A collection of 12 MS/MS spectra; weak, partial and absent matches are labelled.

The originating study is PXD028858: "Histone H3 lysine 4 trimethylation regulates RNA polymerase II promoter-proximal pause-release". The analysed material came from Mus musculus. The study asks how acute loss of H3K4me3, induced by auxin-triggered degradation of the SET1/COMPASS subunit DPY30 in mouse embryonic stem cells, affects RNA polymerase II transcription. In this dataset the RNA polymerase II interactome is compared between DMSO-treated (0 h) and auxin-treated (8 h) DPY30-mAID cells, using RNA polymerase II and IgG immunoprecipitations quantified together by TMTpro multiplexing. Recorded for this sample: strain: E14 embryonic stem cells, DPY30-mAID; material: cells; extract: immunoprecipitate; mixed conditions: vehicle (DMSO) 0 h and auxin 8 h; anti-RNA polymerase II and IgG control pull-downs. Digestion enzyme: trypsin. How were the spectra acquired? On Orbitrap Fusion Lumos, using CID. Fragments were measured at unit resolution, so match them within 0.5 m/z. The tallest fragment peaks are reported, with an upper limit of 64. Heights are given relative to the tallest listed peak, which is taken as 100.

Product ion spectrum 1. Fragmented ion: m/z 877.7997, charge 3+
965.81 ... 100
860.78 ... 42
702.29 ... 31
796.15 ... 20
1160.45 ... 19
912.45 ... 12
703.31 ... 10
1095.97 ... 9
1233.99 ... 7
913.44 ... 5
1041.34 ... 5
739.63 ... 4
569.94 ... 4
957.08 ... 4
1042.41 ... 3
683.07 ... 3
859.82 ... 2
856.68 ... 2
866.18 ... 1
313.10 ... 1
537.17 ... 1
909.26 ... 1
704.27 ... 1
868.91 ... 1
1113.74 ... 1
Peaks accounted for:
| m/z | ion |
|---|---|
| 313.10 | y2 |
| 569.94 | b5^2+ |
| 683.07 | b7^2+ |
| 702.29 | y5 |
| 703.31 | y5 M+1 |
| 739.63 | b8^2+ |
| 796.15 | b9^2+ |
| 860.78 | b10^2+ |
| 912.45 | y7 |
| 913.44 | y7 M+1 |
| 965.81 | b12^2+ |
| 1041.34 | y8 |
| 1042.41 | y8 M+1 |
| 1095.97 | b14^2+ |
| 1160.45 | b15^2+ |
| 1233.99 | b16^2+ |
Best candidate: (+304.21)-TNGK(+304.21)EPELLEPIPYEFM(+15.99)
Estimated confidence: near certain
Protein's organism: Mus musculus; Neutral mass: 2630.377 Da

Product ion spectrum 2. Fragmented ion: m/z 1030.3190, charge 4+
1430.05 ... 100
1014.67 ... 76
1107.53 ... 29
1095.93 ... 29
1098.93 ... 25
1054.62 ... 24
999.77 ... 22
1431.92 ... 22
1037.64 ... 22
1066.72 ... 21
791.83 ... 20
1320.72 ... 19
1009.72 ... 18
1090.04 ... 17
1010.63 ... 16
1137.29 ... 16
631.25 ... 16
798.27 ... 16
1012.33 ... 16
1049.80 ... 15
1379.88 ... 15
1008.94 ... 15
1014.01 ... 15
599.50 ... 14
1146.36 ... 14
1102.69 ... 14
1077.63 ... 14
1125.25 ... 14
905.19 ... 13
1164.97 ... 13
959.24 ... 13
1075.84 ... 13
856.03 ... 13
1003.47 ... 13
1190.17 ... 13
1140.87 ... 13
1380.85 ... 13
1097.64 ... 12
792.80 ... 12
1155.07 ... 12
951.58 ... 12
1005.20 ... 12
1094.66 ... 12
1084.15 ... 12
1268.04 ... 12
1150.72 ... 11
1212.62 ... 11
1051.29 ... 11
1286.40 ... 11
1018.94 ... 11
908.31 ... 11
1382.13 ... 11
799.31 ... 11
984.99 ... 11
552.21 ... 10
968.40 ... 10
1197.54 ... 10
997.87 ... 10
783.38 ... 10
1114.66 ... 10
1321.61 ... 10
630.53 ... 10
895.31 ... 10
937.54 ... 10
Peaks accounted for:
| m/z | ion |
|---|---|
| 552.21 | y2 |
| 937.54 | b5 |
| 984.99 | y14^2+ |
| 1098.93 | y16^2+ |
| 1155.07 | y17^2+ |
| 1190.17 | b17^2+ |
| 1197.54 | b7 |
| 1379.88 | b20^2+ |
Best candidate: (+304.21)-YVLEQFLQQELLINITEHELVPEHVVM(+15.99)TK(+304.21) selected as M+1
Estimated confidence: very likely
Protein's organism: Mus musculus; Neutral mass: 4117.247 Da (M+1 peak)

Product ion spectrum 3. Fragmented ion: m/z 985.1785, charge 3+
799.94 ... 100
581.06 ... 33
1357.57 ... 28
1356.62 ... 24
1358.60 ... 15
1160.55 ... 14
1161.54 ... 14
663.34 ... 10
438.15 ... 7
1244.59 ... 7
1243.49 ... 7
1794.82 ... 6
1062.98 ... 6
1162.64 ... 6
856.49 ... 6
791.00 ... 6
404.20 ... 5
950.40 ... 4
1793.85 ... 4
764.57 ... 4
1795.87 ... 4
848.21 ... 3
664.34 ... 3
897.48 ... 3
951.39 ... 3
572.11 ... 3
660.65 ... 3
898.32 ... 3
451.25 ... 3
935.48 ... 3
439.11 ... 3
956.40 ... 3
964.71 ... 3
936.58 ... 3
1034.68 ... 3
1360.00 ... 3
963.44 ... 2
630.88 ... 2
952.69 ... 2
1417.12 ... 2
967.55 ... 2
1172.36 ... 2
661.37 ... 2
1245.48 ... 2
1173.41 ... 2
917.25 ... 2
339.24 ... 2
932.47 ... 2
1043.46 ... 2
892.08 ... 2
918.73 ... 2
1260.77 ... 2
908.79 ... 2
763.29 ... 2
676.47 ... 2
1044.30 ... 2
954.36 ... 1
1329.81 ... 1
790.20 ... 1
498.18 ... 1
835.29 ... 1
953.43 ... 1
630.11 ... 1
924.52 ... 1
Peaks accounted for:
| m/z | ion |
|---|---|
| 404.20 | b1 |
| 451.25 | y1 |
| 581.06 | y8^2+ |
| 663.34 | y3 |
| 664.34 | y3 M+1 |
| 799.94 | y12^2+ |
| 856.49 | y13^2+ |
| 897.48 | b13^2+ |
| 932.47 | y6-18 |
| 950.40 | y6 |
| 951.39 | y6 M+1 |
| 1043.46 | b6 |
| 1044.30 | b6 M+1 |
| 1160.55 | y8 or y18^2+ |
| 1172.36 | b7 |
| 1173.41 | b7 M+1 |
| 1243.49 | b8 |
| 1356.62 | b9 |
| 1793.85 | b13 |
Best candidate: [+304.2071]-VTEEC[+47.9847]EEAIPQLVPIGETPDK[+304.2071]
Estimated confidence: long shot
Neutral mass: 2952.514 Da

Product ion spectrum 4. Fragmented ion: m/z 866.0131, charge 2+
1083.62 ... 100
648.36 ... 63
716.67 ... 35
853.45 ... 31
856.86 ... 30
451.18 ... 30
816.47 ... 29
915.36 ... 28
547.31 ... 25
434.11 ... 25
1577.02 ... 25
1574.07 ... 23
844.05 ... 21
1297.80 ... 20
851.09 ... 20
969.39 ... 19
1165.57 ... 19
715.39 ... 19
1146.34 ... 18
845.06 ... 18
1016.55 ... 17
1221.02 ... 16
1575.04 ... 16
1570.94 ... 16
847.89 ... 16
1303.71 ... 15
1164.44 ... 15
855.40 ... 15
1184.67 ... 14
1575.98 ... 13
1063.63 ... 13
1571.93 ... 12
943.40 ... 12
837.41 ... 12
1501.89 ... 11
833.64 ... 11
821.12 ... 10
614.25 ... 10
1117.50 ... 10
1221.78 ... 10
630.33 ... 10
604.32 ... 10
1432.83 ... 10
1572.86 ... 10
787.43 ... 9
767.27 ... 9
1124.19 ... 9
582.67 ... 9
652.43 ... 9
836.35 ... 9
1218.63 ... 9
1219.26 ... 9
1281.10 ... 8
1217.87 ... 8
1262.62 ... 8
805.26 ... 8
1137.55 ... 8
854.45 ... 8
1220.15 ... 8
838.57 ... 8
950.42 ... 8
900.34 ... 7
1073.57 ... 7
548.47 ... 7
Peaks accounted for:
| m/z | ion |
|---|---|
| 434.11 | b1 |
| 451.18 | y1 |
| 547.31 | b2 |
| 548.47 | b2 M+1 |
| 614.25 | y2 |
| 630.33 | b3-18 |
| 648.36 | b3 |
| 715.39 | y3 |
| 816.47 | y4 or b5 |
| 856.86 | parent-18^2+ |
| 1016.55 | b7 |
| 1083.62 | y7 |
| 1117.50 | b8 |
| 1184.67 | y8 |
| 1262.62 | b9-18 |
| 1297.80 | y9 |
Best candidate: (+304.21)-ELTPAVTTYK(+304.21)
Estimated confidence: near certain
Protein's organism: Streptococcus sp.; Neutral mass: 1730.012 Da

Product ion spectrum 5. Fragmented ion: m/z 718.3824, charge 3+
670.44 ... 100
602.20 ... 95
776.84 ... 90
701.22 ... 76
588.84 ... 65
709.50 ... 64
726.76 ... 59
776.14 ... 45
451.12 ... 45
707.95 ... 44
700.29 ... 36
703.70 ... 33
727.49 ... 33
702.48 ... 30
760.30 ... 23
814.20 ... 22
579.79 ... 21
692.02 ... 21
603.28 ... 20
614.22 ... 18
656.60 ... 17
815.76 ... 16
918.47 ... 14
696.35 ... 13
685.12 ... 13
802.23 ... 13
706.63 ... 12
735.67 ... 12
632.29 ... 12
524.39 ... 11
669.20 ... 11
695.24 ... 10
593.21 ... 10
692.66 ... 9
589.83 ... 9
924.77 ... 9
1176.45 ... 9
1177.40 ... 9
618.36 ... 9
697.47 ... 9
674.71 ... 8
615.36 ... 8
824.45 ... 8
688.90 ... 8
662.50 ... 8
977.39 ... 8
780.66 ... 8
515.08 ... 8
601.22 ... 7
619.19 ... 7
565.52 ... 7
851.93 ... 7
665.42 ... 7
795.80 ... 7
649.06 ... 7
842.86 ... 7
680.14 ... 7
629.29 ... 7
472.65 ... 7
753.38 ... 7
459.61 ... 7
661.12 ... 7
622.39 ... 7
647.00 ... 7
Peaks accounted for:
| m/z | ion |
|---|---|
| 451.12 | y1 |
| 459.61 | b6^2+ |
| 515.08 | b7-18^2+ |
| 524.39 | b7^2+ |
| 579.79 | b8-18^2+ |
| 588.84 | b8^2+ |
| 602.20 | y2 |
| 603.28 | y2 M+1 |
| 614.22 | b3-18 |
| 615.36 | b3-18 M+1 |
| 618.36 | y7^2+ |
| 632.29 | b3 |
| 661.12 | b9-18^2+ |
| 669.20 | y8^2+ |
| 670.44 | b9^2+ |
| 701.22 | y3 |
| 726.76 | b10^2+ |
| 760.30 | b4 |
| 776.84 | b11^2+ |
| 814.20 | y4 |
| 842.86 | b12-18^2+ |
| 851.93 | b12^2+ |
| 918.47 | b6 |
| 977.39 | y5 |
| 1176.45 | b8 |
Best candidate: [+304.2071]-DVLQGTEEYLVC[+47.9847]K[+304.2071]
Estimated confidence: toss-up
Neutral mass: 2152.125 Da

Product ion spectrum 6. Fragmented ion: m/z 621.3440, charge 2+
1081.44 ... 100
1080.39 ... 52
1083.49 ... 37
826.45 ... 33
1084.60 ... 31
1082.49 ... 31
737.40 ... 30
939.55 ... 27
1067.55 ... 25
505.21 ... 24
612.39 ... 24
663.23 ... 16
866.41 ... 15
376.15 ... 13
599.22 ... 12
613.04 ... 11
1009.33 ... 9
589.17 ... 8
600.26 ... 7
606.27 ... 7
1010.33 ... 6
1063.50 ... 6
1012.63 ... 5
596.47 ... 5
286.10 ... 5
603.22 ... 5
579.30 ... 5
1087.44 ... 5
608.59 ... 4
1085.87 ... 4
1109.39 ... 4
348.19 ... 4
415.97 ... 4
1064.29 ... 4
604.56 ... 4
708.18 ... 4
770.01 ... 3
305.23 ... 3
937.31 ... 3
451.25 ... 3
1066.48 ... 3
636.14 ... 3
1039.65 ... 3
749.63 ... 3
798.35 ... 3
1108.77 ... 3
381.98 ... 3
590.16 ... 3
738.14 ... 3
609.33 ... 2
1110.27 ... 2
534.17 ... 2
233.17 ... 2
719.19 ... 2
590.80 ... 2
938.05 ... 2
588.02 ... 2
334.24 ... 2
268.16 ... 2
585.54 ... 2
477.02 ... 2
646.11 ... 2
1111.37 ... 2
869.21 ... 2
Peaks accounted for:
| m/z | ion |
|---|---|
| 286.10 | y2-17 |
| 348.19 | a1 |
| 376.15 | b1 |
| 505.21 | b2 |
| 579.30 | y4 |
| 606.27 | b3 |
| 612.39 | parent-18^2+ |
| 663.23 | b4 |
| 737.40 | y6 |
| 826.45 | b5 |
| 866.41 | y7 |
| 939.55 | b6 |
| 1067.55 | b7 |
Best candidate: (+304.21)-AETGYIQR
Estimated confidence: near certain
Protein's organism: Mus musculus; Neutral mass: 1240.673 Da

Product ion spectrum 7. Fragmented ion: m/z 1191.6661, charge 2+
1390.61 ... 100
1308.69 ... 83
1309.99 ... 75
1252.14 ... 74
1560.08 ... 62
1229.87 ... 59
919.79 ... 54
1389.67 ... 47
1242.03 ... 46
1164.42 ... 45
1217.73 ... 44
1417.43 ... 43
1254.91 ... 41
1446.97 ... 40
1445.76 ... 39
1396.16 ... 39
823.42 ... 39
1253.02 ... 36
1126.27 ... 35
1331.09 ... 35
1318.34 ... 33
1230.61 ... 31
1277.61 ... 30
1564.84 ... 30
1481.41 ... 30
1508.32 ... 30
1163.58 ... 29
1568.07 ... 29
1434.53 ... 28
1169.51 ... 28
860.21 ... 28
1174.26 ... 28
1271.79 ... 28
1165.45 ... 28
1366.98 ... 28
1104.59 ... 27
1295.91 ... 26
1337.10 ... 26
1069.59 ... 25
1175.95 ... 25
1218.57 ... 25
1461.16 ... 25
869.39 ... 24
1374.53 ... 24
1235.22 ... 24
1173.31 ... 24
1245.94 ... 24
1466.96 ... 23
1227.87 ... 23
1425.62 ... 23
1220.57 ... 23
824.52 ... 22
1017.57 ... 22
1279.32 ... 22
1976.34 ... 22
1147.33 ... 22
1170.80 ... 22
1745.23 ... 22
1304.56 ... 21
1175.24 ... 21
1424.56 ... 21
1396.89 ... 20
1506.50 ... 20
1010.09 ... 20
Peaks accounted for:
| m/z | ion |
|---|---|
| 823.42 | b5 |
| 824.52 | b5 M+1 |
| 1017.57 | b7-18 |
| 1104.59 | y10 |
| 1147.33 | b8-17 |
| 1164.42 | b8 |
| 1165.45 | b8 M+1 |
| 1217.73 | y11 |
| 1218.57 | y11 M+1 |
| 1277.61 | b9 |
| 1424.56 | b10 |
| 1425.62 | b10 M+1 |
| 1445.76 | y13 |
Best candidate: (+304.21)-TTSNDIVEIFTVLGIEAVR selected as M+1
Estimated confidence: likely
Neutral mass: 2381.318 Da (M+1 peak)

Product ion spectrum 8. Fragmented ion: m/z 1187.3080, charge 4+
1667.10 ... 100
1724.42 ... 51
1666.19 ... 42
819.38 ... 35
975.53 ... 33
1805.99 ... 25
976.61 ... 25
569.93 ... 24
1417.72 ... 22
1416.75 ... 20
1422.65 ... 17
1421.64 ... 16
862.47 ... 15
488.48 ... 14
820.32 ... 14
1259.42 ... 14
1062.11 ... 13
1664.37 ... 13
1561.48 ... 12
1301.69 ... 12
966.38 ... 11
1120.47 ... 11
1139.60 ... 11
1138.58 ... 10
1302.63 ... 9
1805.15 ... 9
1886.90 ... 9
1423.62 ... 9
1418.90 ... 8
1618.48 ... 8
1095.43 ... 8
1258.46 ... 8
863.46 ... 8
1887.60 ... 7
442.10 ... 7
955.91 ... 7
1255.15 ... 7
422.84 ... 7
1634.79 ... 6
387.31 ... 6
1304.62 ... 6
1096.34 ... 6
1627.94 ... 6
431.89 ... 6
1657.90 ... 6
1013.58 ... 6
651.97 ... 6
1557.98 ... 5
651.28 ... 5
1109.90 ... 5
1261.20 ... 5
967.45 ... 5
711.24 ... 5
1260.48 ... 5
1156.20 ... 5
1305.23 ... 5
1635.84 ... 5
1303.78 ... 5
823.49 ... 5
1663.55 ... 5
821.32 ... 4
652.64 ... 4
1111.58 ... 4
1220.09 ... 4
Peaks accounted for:
| m/z | ion |
|---|---|
| 488.48 | b7^2+ |
| 569.93 | b8^2+ |
| 711.24 | y11^2+ |
| 819.38 | y7 |
| 820.32 | y7 M+1 |
| 862.47 | b6 |
| 863.46 | b6 M+1 |
| 966.38 | y8 |
| 967.45 | y8 M+1 |
| 975.53 | b7 |
| 976.61 | b7 M+1 |
| 1095.43 | y9 |
| 1096.34 | y9 M+1 |
| 1138.58 | b8 |
| 1220.09 | b20^2+ |
| 1258.46 | y10 |
| 1301.69 | b9 |
| 1302.63 | b9 M+1 |
| 1416.75 | b10 |
| 1417.72 | b10 M+1 |
| 1421.64 | y11 |
| 1422.65 | y11 M+1 |
| 1627.94 | b12 |
| 1634.79 | y13 |
| 1635.84 | y13 M+1 |
| 1663.55 | b27^2+ |
| 1666.19 | y28^2+ |
| 1805.15 | y30^2+ |
Best candidate: (+304.21)-VTANTAIYYDPNPQSTVVAEDQEW(+15.99)VNVYYEM(+15.99)PDFDVAR
Estimated confidence: long shot
Neutral mass: 4745.203 Da

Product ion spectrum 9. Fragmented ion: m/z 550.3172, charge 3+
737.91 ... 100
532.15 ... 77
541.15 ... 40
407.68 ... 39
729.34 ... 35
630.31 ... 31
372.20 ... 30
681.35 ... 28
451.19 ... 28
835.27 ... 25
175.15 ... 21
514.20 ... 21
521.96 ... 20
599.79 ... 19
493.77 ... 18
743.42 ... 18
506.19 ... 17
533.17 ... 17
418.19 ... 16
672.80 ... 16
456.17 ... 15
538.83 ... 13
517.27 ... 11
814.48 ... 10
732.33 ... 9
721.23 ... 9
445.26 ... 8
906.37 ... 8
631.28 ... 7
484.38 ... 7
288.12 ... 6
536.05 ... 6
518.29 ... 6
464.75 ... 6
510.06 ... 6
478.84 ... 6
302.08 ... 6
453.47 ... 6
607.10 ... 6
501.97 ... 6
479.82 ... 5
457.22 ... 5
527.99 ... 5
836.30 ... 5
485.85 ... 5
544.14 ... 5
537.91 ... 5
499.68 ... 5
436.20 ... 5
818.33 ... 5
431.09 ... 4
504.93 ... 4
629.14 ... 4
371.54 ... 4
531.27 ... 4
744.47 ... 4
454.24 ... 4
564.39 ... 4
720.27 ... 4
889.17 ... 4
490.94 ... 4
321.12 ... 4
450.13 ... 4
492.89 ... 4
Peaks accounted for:
| m/z | ion |
|---|---|
| 175.15 | y1 |
| 288.12 | y2 |
| 372.20 | b4^2+ |
| 407.68 | b5^2+ |
| 418.19 | b1 or y7^2+ |
| 456.17 | y4 |
| 457.22 | y4 M+1 |
| 464.75 | b6^2+ |
| 510.06 | y9^2+ |
| 517.27 | b2 |
| 521.96 | b7^2+ |
| 607.10 | y5 |
| 630.31 | b3 |
| 631.28 | b3 M+1 |
| 672.80 | b10-18^2+ or b10-17^2+ |
| 681.35 | b10^2+ |
| 721.23 | y6 |
| 737.91 | b11^2+ |
| 743.42 | b4 |
| 744.47 | b4 M+1 |
| 814.48 | b5 |
| 835.27 | y7 |
| 836.30 | y7 M+1 |
| 906.37 | y8 |
Best candidate: [+304.2071]-LVILANNC[+47.9847]PALR
Estimated confidence: toss-up
Neutral mass: 1647.930 Da

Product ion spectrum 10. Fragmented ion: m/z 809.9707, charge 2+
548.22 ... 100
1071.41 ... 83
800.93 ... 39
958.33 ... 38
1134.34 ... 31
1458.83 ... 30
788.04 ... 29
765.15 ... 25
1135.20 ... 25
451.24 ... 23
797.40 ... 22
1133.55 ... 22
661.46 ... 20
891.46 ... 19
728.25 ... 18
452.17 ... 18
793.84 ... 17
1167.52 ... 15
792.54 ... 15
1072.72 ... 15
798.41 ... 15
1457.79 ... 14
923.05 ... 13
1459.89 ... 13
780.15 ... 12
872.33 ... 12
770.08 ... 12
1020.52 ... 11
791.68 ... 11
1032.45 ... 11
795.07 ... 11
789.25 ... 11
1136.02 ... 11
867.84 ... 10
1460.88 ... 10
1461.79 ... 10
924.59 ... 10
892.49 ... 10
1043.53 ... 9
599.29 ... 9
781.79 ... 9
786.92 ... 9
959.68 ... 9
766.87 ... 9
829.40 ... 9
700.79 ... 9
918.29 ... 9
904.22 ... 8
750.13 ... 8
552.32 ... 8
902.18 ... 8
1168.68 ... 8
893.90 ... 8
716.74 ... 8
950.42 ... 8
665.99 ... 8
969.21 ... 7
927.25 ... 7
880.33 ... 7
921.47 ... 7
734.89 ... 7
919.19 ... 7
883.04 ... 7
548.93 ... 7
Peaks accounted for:
| m/z | ion |
|---|---|
| 451.24 | y1 |
| 452.17 | b1 |
| 548.22 | y2 |
| 599.29 | b2 |
| 661.46 | y3 |
| 728.25 | b3 |
| 800.93 | parent-18^2+ |
| 829.40 | b4 |
| 891.46 | y5 |
| 892.49 | y5 M+1 |
| 958.33 | b5 |
| 1020.52 | y6 |
| 1071.41 | b6 |
| 1167.52 | y7 |
| 1168.68 | y7 M+1 |
Best candidate: (+304.21)-FFETQ(+0.98)IPK(+304.21)
Estimated confidence: near certain
Protein's organism: Mus musculus; Neutral mass: 1617.927 Da

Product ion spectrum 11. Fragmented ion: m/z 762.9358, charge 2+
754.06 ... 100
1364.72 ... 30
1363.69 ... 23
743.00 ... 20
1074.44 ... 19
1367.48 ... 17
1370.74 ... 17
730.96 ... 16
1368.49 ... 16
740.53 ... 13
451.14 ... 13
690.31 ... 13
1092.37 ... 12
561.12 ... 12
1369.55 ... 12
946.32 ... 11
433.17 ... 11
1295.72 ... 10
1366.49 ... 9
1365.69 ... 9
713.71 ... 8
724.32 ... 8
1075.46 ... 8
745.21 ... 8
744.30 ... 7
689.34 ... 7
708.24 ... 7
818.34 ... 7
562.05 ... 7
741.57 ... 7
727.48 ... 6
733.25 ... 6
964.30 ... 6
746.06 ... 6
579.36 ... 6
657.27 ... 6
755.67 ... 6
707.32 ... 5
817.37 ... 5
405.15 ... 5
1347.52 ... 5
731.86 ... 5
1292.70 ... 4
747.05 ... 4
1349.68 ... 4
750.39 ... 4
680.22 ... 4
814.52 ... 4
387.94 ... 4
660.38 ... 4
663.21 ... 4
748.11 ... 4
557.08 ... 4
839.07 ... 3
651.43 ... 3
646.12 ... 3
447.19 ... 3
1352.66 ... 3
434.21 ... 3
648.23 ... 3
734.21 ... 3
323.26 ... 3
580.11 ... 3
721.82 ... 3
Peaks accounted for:
| m/z | ion |
|---|---|
| 405.15 | a1 |
| 433.17 | b1 |
| 451.14 | y1 |
| 561.12 | b2 |
| 579.36 | y2 |
| 689.34 | y3-18 |
| 690.31 | b3 or y3-17 |
| 707.32 | y3 |
| 754.06 | parent-18^2+ |
| 817.37 | y4-18 |
| 946.32 | b5 |
| 964.30 | y5 |
| 1074.44 | b6 |
| 1092.37 | y6 |
Best candidate: (+304.21)-QQQ(+0.98)QQQK(+304.21)
Estimated confidence: toss-up
Next best: (+304.21)-QQQQ(+0.98)QQK(+304.21) (long shot); (+304.21)-QQQQQ(+0.98)QK(+304.21) (long shot)
Neutral mass: 1523.857 Da

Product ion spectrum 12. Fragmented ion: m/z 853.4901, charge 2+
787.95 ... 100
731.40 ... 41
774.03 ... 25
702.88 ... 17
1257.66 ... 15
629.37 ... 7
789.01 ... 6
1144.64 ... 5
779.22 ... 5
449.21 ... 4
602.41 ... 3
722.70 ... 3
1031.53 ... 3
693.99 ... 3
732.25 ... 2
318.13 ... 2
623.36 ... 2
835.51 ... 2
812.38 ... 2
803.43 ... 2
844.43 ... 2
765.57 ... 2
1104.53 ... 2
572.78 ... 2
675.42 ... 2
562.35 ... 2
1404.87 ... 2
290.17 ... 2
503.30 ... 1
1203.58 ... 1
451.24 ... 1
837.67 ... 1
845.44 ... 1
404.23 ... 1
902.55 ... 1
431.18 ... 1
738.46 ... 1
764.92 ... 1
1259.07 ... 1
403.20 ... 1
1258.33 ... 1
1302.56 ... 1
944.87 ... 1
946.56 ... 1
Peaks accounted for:
| m/z | ion |
|---|---|
| 449.21 | y4 |
| 562.35 | y5 |
| 602.41 | b3 |
| 731.40 | b4 |
| 732.25 | b4 M+1 |
| 1031.53 | b7 |
| 1144.64 | b8 |
| 1257.66 | b9 |
Best candidate: (+304.21)-VVVENGELIM(+15.99)GIL
Estimated confidence: near certain
Protein's organism: Mus musculus; Neutral mass: 1704.966 Da